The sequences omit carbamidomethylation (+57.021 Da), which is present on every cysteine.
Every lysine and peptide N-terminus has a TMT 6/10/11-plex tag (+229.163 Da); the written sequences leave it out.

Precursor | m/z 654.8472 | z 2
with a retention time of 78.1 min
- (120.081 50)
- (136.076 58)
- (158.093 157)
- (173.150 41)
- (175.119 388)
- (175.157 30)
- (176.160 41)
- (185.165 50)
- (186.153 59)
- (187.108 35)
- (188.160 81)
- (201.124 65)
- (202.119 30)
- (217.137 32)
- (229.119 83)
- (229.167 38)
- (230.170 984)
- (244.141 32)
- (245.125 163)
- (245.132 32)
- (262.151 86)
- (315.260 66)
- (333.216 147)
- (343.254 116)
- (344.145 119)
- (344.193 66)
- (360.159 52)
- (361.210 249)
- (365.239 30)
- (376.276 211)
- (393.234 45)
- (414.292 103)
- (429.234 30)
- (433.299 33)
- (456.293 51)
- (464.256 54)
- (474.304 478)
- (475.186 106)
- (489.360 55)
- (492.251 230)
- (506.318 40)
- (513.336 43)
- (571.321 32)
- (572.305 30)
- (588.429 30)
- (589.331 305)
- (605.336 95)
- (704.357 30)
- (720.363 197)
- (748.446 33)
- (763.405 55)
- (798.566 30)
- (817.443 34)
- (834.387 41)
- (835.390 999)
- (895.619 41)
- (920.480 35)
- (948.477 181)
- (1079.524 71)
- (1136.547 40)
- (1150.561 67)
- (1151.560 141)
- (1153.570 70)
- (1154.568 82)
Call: MMLDDIVSR (confident)
Mods: only the fixed ones; Monoisotopic mass: 1307.6780 Da; Matched intensity: 74%; Bonds covered: 8 of 8; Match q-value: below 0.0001; From protein: Far upstream element-binding protein 2 (Khsrp, Q3U0V1); Location: 207-215; Organism: Mus musculus; Measured neutral mass: 1307.680 Da; Residues the ladder does not order: none
Peak labels:
* 158.093 = y1-NH3
* 175.119 = y1
* 187.108 = internal-VS
* 201.124 = internal-LD-CO
* 217.137 = internal-ML-CO
* 229.119 = internal-LD
* 230.170 = cleaved tag
* 244.141 = y2-H2O
* 245.125 = y2-NH3
* 245.132 = internal-ML
* 262.151 = y2
* 333.216 = a1
* 344.145 = internal-LDD
* 344.193 = y3-NH3
* 360.159 = internal-MLD
* 361.210 = b1
* 456.293 = y4-H2O
* 464.256 = a2
* 474.304 = y4
* 475.186 = internal-MLDD
* 492.251 = b2
* 571.321 = y5-H2O
* 572.305 = y5-NH3
* 589.331 = y5
* 605.336 = b3
* 704.357 = y6
* 720.363 = b4
* 817.443 = y7
* 835.390 = b5
* 920.480 = a6
* 948.477 = b6

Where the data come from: organism=Mus musculus. The sample: material: liver. Protease used: trypsin. The instrument was Q Exactive HF.